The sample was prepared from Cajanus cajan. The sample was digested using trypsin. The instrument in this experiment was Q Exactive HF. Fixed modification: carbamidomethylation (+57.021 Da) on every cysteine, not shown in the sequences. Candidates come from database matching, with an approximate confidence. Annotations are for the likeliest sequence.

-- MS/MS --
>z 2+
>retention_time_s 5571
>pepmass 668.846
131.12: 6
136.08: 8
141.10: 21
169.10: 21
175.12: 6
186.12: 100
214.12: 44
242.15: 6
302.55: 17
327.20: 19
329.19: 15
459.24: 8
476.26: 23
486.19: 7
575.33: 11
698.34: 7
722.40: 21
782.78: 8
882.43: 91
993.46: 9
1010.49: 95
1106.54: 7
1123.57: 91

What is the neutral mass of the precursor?
The neutral mass is 1335.677 Da, from (m/z − 1.00728) × 2.

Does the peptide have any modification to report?
None.

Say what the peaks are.
175.12 (y1 +R); 329.19 (y3 +GP); 476.26 (y4 +F); 575.33 (y5 +V); 722.40 (y6 +F); 882.43 (y7 +C); 1010.49 (y8 +Q); 1123.57 (y9 +L); 214.12 (b2 +NV); 327.20 (b3 +L); 459.24 (y4-NH3); 993.46 (y8-NH3); 186.12 (a2); 242.15 (int(LQ))

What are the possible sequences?
  NVLQCFVFGPR, firm, 99%